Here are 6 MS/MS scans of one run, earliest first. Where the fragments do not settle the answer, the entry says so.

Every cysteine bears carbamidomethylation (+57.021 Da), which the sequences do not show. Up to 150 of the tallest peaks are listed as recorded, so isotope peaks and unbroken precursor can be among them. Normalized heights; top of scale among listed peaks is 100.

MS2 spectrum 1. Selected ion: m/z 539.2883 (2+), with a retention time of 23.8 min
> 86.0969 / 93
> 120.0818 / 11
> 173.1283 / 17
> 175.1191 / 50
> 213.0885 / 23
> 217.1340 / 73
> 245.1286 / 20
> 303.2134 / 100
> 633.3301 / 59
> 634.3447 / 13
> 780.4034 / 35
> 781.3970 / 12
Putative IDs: {"ISPFGSADKR": "90%"}
Error: +0.5 ppm
Matched intensity: 91%
Protein: Peptide chain release factor 2 (prfB, A0ACD4BA32)
Residues: 203-212
Stretches of unproven order: I1-P3, G5-D8
Assignments: 175.1191 -> y1 | 303.2134 -> y2 | 633.3301 -> y6 | 780.4034 -> y7 | 173.1283 -> a2 | 217.1340 -> int PF-CO | 245.1286 -> int PF | 86.0969 -> imm. L/I | 120.0818 -> imm. F

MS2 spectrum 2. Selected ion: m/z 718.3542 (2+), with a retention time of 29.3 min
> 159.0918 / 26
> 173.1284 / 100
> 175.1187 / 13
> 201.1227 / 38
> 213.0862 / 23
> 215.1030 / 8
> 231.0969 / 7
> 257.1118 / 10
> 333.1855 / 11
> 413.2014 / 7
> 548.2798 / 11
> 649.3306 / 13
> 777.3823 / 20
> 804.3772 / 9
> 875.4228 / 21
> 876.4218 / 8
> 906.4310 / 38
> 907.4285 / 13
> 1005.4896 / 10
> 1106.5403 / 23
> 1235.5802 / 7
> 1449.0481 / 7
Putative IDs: {"SLETVEQTSQTGR": "99%"}
Error: -0.8 ppm
Matched intensity: 79%
Stretches of unproven order: S1-L2, S9-Q10, T11-G12
Assignments: 175.1187 -> y1 | 333.1855 -> y3 | 548.2798 -> y5 | 649.3306 -> y6 | 777.3823 -> y7 | 906.4310 -> y8 | 1005.4896 -> y9 | 1106.5403 -> y10 | 1235.5802 -> y11 | 201.1227 -> b2 | 413.2014 -> b4-H2O | 173.1284 -> a2 | 213.0862 -> int ET-H2O | 231.0969 -> int ET | 907.4285 -> y8+i

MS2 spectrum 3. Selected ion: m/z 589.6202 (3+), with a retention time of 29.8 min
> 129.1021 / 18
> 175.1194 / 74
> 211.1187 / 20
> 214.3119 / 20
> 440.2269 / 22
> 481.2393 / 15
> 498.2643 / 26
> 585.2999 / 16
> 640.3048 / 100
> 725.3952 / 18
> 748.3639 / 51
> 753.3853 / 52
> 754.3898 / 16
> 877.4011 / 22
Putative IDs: {"ARPDAEIHEYSPPER": "99%"}
Error: +0.2 ppm
Matched intensity: 92%
Stretches of unproven order: A1-D4, A5-E6, P12-E14
Assignments: 175.1194 -> y1 | 498.2643 -> y4 | 585.2999 -> y5 | 748.3639 -> y6 | 877.4011 -> y7 | 440.2269 -> b4 | 640.3048 -> b6 | 753.3853 -> b7 | 481.2393 -> y4-NH3 | 211.1187 -> b2-NH3 | 725.3952 -> a7 | 754.3898 -> b7+i

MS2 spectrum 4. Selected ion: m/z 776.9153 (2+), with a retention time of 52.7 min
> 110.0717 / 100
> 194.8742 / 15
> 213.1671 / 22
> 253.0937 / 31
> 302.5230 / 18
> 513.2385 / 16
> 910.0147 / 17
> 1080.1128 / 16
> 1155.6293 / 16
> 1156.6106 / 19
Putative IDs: {"FLHDLTGSGHSLLR": "60%", "something unlisted": "40%"}
Assignments: 1155.6293 -> y11 | 513.2385 -> b4 | 253.0937 -> int HD | 110.0717 -> imm. H

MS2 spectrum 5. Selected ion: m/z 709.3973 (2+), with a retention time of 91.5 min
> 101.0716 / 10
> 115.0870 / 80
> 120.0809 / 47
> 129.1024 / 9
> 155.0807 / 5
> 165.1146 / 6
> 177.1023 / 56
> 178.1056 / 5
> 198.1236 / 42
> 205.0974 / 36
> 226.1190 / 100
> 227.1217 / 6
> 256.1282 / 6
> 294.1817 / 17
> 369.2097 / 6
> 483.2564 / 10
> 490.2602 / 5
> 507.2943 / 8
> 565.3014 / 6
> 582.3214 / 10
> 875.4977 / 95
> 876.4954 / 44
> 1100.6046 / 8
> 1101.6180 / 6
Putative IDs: {"GFLPQPGTINVFK": "90%"}
Error: +2.5 ppm
Matched intensity: 83%
Stretches of unproven order: G1-F2, P4-Q5, P6-I9, N10-V11, F12-K13
Assignments: 294.1817 -> y2 | 507.2943 -> y4 | 875.4977 -> y8 | 1100.6046 -> y10 | 205.0974 -> b2 | 129.1024 -> y1-H2O | 490.2602 -> y4-NH3 | 177.1023 -> a2 | 155.0807 -> int PG | 198.1236 -> int PQ-CO | 226.1190 -> int PQ | 256.1282 -> int PGT | 483.2564 -> int PGTIN | 582.3214 -> int PGTINV | 101.0716 -> imm. Q | 120.0809 -> imm. F | 178.1056 -> a2+i | 227.1217 -> int PQ+i | 876.4954 -> y8+i

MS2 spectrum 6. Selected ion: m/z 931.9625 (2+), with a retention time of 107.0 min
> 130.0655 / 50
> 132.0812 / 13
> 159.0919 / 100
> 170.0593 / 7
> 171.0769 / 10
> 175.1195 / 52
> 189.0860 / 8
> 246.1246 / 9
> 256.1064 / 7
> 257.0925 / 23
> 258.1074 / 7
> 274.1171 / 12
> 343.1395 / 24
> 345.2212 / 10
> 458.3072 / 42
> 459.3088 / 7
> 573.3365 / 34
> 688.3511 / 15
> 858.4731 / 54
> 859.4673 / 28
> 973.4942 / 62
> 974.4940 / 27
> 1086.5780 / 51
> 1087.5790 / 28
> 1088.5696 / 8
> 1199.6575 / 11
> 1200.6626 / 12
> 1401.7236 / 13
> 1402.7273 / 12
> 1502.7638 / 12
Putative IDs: {"WSSTSDLIDGIDDLAVR": "99%"}
Error: +2.5 ppm
Matched intensity: 82%
Stretches of unproven order: W1-S2, S5-D6, G10-I11, A15-V16
Assignments: 175.1195 -> y1 | 345.2212 -> y3 | 458.3072 -> y4 | 573.3365 -> y5 | 688.3511 -> y6 | 858.4731 -> y8 | 973.4942 -> y9 | 1086.5780 -> y10 | 1199.6575 -> y11 | 1401.7236 -> y13 | 1502.7638 -> y14 | 274.1171 -> b2 | 256.1064 -> b2-H2O | 343.1395 -> b3-H2O | 246.1246 -> a2 | 171.0769 -> int ST-H2O | 189.0860 -> int ST | 159.0919 -> imm. W | 459.3088 -> y4+i | 974.4940 -> y9+i | 1087.5790 -> y10+i | 1200.6626 -> y11+i | 1402.7273 -> y13+i

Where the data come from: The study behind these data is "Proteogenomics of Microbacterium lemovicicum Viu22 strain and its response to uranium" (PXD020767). The specimen is from Microbacterium sp. LEw-1055. Sample conditions: strain: Viu22. Proteins were cut into peptides with trypsin. Tandem mass spectra were obtained on Q Exactive HF.